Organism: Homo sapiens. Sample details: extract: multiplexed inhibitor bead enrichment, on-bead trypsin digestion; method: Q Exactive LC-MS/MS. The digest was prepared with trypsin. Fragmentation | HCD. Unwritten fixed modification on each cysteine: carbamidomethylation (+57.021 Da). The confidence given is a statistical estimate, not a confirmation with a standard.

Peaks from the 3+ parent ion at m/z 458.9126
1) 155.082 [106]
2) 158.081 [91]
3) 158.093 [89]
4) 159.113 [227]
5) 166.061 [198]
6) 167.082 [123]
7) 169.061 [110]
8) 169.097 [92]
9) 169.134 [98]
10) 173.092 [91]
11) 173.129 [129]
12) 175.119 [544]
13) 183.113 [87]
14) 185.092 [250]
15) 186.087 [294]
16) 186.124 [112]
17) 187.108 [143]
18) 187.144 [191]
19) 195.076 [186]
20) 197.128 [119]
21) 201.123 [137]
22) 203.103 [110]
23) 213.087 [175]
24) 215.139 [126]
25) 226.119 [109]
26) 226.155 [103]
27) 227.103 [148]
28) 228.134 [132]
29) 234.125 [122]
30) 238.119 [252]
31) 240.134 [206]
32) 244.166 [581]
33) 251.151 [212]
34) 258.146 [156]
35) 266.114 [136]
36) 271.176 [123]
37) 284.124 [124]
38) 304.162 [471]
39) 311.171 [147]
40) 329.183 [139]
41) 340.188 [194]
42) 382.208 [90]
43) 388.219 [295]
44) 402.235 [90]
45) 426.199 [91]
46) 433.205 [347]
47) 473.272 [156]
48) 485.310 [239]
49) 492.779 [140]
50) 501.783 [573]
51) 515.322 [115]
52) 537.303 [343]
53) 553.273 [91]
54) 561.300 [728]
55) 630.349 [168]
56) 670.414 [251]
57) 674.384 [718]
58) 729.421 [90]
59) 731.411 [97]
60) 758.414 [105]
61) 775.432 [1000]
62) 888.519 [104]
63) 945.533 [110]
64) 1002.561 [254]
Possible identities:
* ETAAGGLTLKEER	secure
Mods: none
Monoisotopic mass: 1373.7151 Da
Precursor mass error: +0.7 ppm
Backbone bonds with an ion: 10 of 12
Source protein: Symplekin (SYMPK, Q92797)
Location: 1230-1242
Species: Homo sapiens
Precursor neutral mass: 1373.716 Da
Explained peaks: 155.08 TA-H2O internal, 158.09 y1-NH3, 173.09 TA internal, 175.12 y1, 186.09 AGG internal, 187.14 LT-CO internal, 197.13 LT-H2O internal, 203.10 a2, 213.09 b2-H2O, 215.14 LT internal, 228.13 GGL internal, 240.13 KE-H2O internal, 258.15 KE internal, 284.12 b3-H2O, 304.16 y2, 329.18 y5-NH3 2+, 388.22 y6 2+, 433.21 y3, 473.27 y8 2+, 492.78 y9-H2O 2+, 501.78 y9 2+, 537.30 y10 2+, 561.30 y4, 674.38 y5, 775.43 y6, 888.52 y7, 945.53 y8, 1002.56 y9